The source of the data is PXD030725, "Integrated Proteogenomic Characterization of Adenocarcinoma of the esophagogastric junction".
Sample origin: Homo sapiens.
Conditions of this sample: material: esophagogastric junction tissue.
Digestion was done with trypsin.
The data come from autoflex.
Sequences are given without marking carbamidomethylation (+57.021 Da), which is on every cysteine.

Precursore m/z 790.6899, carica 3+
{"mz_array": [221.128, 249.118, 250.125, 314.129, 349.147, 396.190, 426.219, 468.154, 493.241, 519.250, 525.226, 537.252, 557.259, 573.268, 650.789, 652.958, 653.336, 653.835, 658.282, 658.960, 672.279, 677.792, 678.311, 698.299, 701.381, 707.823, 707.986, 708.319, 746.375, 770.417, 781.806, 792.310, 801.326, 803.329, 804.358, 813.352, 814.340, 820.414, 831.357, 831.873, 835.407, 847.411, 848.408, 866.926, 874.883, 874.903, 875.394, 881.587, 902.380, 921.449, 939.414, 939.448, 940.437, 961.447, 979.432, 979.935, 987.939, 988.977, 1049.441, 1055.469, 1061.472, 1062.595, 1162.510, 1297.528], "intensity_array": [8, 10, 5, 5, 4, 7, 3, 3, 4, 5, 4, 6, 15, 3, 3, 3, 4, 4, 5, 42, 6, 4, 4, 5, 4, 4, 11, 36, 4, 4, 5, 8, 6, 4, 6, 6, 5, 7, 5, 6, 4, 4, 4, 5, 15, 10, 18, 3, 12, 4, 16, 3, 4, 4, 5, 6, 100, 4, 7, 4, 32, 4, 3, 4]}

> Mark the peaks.
mz,ion
221.128,a2
349.147,int. SGGF
396.190,b3
426.219,y3
493.241,b4
525.226,y8^2
557.259,y4
658.960,y17^3
672.279,y5
707.986,y18^3
801.326,y6
874.903,y15^2
902.380,y7
939.414,y16^2
979.432,y17-NH3^2
979.935,y17-NH3^2 M+1
987.939,y17^2
1049.441,y8
1061.472,y18^2

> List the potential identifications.
1. TFFPESGGFTHIFTEDMHNR (confidence 99%)